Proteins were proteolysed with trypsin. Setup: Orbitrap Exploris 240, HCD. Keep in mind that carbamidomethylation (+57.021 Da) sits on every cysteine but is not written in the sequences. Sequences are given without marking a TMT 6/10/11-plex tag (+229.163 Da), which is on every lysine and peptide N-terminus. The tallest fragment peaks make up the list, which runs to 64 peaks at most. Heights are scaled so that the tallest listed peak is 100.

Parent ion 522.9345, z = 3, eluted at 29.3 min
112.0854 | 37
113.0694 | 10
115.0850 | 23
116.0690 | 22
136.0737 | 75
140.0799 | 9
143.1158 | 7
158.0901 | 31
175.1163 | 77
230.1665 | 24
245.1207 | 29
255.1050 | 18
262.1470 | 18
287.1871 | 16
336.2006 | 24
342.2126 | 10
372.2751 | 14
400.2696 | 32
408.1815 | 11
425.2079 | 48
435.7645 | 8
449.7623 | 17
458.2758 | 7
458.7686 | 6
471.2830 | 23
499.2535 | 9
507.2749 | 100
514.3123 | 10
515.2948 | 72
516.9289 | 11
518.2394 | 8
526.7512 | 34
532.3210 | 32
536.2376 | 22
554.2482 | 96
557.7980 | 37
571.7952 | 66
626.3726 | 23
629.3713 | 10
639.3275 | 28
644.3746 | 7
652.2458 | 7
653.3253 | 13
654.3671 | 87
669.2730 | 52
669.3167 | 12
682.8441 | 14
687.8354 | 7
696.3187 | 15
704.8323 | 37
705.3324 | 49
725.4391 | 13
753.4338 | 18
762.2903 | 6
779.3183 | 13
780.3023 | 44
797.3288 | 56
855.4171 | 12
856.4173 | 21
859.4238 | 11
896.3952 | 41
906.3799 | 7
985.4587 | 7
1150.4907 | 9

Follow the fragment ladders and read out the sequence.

Taking the precursor at m/z 522.9345 with its charge of 3+, we get a neutral mass of 1565.782 Da.

y ladder, read from the C-terminal end, beginning with water plus a proton (19.018):
y1 175.1163: +156.0985 = R
y2 262.1470: +87.0307 = S
y3 425.2079: +163.0609 = Y
y4 554.2482: +129.0403 = E
y5 669.2730: +115.0248 = D
y6 797.3288: +128.0558 = Q
y7 896.3952: +99.0664 = V
MH+ minus the last y ion: 670.39 = an unresolved gap

b series (read from the N-terminus; start 1.007, a proton):
b1 287.1871: +286.1798 = G with the terminal +229.16
b2 400.2696: +113.0825 = L/I
b3 515.2948: +115.0252 = D

The complement of y 896.3952 lies 156.11 from b 515.2948: R

Match: GLDRVQDEYSR, calculated mass 1565.800 Da. Telling L from I takes more than these masses.

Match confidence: 0.99
Fragment assignments: 507.2749 b7^2+ | 554.2482 y4 | 654.3671 b4-NH3 | 175.1163 y1 | 136.0737 imm(Y) | 515.2948 b3 | 571.7952 b8^2+ | 797.3288 y6 | 669.2730 y5 | 425.2079 y3 | 780.3023 y6-NH3 | 896.3952 y7 | 112.0854 imm(R-NH3) | 526.7512 y8^2+ | 400.2696 b2 | 158.0901 y1-NH3 | 245.1207 y2-NH3 | 336.2006 b4^2+ | 230.1665 whole tag | 536.2376 y4-H2O | 753.4338 b5-NH3 | 262.1470 y2 | 449.7623 b6^2+ | 287.1871 b1 | 372.2751 a2 | 653.3253 b9^2+ | 779.3183 y6-H2O | 516.9289 parent-H2O^3+ | 408.1815 y3-NH3 | 1150.4907 y9-NH3 | 499.2535 int DRVQ | 518.2394 y8-NH3^2+ | 687.8354 b10-H2O^2+ | 652.2458 y5-NH3